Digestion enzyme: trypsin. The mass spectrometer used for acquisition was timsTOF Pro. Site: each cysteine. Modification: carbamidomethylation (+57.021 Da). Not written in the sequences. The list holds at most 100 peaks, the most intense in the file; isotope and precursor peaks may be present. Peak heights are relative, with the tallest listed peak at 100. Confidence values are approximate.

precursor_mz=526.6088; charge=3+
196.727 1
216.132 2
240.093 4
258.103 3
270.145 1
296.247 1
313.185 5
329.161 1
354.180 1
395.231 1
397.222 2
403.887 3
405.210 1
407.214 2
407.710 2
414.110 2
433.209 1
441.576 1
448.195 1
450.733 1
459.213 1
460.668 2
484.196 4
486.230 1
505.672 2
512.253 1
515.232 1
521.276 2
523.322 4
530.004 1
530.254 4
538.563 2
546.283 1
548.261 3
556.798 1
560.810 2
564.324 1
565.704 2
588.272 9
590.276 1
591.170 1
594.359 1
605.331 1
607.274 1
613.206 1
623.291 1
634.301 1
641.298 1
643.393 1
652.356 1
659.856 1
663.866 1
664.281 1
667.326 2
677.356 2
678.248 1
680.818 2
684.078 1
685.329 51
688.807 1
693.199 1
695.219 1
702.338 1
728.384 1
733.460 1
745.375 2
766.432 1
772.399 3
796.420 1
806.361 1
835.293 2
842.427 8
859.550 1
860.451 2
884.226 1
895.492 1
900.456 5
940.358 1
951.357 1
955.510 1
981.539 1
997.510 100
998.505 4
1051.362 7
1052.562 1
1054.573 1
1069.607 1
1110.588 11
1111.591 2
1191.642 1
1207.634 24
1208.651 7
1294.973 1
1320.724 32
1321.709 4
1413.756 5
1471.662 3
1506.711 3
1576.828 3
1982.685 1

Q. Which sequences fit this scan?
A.
* EQLPLPSKPPYTAH [99%]

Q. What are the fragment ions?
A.
997.51,y9
685.33,y6
1320.72,y12
1207.63,y11
1110.59,y10
588.27,y5
313.19,int PSK
900.46,y8
523.32,int PLPSK
240.09,b2-18
998.51,y9 isotope
530.25,int PPYTA
258.10,b2
667.33,y6-18
1111.59,y10 isotope
216.13,int SK
407.21,y7^2
450.73,y8^2
652.36,y12-17^2
433.21,int PYTA
1069.61,b10-18

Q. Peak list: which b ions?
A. b2.

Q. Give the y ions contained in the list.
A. y5, y6, y7, y8, y9, y10, y11 and y12.

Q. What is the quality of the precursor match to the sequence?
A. Error in ppm: -12.9 (calculated m/z 526.6156).

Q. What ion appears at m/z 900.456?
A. Identity of m/z 900.456: y8 - the last 8 residues (SKPPYTAH), charge 1+.